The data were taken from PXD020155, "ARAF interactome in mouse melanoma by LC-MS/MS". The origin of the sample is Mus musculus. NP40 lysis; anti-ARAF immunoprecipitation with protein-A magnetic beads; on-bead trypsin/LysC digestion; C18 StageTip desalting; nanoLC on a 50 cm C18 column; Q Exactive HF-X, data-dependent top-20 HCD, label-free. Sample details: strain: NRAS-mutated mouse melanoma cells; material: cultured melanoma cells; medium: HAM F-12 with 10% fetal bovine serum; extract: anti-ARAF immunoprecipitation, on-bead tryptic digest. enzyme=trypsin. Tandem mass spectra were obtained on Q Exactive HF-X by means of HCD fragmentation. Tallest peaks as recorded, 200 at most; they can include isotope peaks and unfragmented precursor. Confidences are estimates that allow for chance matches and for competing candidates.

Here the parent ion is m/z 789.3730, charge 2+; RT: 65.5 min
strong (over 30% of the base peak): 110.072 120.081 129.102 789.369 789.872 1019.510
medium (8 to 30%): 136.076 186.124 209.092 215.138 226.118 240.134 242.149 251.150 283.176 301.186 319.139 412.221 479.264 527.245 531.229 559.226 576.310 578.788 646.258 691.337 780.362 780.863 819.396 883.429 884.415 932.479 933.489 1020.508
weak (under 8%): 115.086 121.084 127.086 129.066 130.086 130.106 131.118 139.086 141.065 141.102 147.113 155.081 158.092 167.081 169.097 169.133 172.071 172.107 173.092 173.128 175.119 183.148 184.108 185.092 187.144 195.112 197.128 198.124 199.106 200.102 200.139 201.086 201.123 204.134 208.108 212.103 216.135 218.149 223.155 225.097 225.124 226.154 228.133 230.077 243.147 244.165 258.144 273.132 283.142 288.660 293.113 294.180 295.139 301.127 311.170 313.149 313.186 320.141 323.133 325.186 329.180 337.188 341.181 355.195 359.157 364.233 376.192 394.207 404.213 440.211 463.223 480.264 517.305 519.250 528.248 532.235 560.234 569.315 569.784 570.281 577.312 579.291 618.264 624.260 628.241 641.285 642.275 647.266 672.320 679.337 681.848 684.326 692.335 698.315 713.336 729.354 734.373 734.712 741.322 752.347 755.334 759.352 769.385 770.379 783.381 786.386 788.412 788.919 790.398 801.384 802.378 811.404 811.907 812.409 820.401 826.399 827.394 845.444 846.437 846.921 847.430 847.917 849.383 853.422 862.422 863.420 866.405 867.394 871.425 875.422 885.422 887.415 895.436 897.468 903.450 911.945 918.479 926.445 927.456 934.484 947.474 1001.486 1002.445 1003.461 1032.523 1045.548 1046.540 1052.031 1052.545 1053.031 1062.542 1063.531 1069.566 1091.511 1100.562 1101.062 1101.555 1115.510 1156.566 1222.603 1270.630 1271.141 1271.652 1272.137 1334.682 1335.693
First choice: [Gln->pyro-Glu]-QFYHSIQDLSGGSR, 99%
Molecular formula: C69H100N20O23 | Monoisotopic mass: 1576.7270 Da | Precursor mass error: +2.8 ppm | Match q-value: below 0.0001 | Protein: Serine/threonine-protein kinase A-Raf (Araf, P04627) | Organism: Mus musculus | Precursor neutral mass: 1576.731 Da | Order not fixed by the main ion series: Q1-Y3, G11-S13
Annotated peaks: H immonium at 110.072, F immonium at 120.081, F immonium 13C at 121.084, Y immonium at 136.076, y1-NH3 at 158.092, y1 at 175.119, int. LSG-H2O at 240.134, int. LSG at 258.144, int. SIQ-H2O at 311.170, int. SIQ at 329.180, y4 at 376.192, y5 at 463.223, b4 at 559.226, b4 13C at 560.234, y11-H2O++ at 569.784, y11-H2O++ 13C at 570.281, y6 at 576.310, y6 13C at 577.312, y11++ at 578.788, y11++ 13C at 579.291, a5 at 618.264, b5-H2O at 628.241, b5 at 646.258, b5 13C at 647.266, y7 at 691.337, y7 13C at 692.335, b6-H2O at 741.322, b6 at 759.352, p-H2O++ at 780.362, p-H2O++ 13C at 780.863, p++ at 789.369, p++ 13C at 789.872, y8-H2O at 801.384, y8-NH3 at 802.378, y8 at 819.396, y8 13C at 820.401, b7 at 887.415, y9 at 932.479, y9 13C at 933.489, y10-H2O at 1001.486, b8 at 1002.445, y10 at 1019.510, y10 13C at 1020.508, b9 at 1115.510, y11 at 1156.566